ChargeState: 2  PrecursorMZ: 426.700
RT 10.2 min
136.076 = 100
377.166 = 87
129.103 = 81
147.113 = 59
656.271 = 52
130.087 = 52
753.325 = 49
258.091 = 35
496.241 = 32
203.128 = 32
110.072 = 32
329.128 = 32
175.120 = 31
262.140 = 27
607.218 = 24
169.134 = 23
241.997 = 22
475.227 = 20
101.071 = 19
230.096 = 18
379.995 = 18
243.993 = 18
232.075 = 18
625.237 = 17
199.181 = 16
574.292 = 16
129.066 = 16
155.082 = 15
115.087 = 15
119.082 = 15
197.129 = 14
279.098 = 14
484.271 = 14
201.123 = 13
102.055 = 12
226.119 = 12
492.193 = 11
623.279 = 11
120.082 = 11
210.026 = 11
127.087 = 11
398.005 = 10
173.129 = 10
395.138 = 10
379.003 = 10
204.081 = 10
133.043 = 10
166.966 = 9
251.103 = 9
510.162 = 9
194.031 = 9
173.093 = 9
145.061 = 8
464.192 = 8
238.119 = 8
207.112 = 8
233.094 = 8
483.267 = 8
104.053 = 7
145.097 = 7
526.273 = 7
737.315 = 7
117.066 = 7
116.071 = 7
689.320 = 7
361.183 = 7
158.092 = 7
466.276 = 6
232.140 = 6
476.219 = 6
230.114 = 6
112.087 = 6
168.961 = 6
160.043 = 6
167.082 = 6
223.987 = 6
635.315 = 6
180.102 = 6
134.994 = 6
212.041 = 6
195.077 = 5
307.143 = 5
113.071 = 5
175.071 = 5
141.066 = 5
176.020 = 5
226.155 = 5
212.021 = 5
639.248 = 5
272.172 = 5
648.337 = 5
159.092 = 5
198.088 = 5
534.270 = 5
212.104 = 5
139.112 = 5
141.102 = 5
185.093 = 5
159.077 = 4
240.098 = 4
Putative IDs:
#1 VPC(cam)AYDK (prob. 0.98)
Modified residues: carbamidomethylation on C3 | Formula: C37H57N9O12S | Calculated mass: 851.3847 Da | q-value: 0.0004 | Protein: Crk-like protein (CRKL, P46109) | Location: 247-253 | Species: Homo sapiens | Precursor neutral mass: 851.385 Da | Residues the ladder does not order: A4-Y5
Annotation:
mz,ion
136.076,immonium Y
377.166,y(6) 2+
129.103,y(1)-H2O
147.113,y(1)
656.271,y(5)
130.087,y(1)-NH3
753.325,y(6)
496.241,y(4)
329.128,int. PC(cam)A
262.140,y(2)
607.218,int. PC(cam)AYD
169.134,a(2)
197.129,b(2)
492.193,int. PC(cam)AY
395.138,int. C(cam)AY
133.043,immonium C(cam)
510.162,int. C(cam)AYD
639.248,y(5)-NH3

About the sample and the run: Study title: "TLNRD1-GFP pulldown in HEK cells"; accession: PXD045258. Organism of origin: Homo sapiens. The sample: strain: HEK293T; material: cell lysate; genotype: transient expression of GFP; treatment: GFP bait (control); medium: DMEM with 10% fetal bovine serum; extract: GFP-Trap pulldown. Cleaved with trypsin. Instrument = Orbitrap Fusion Lumos; fragmentation = HCD.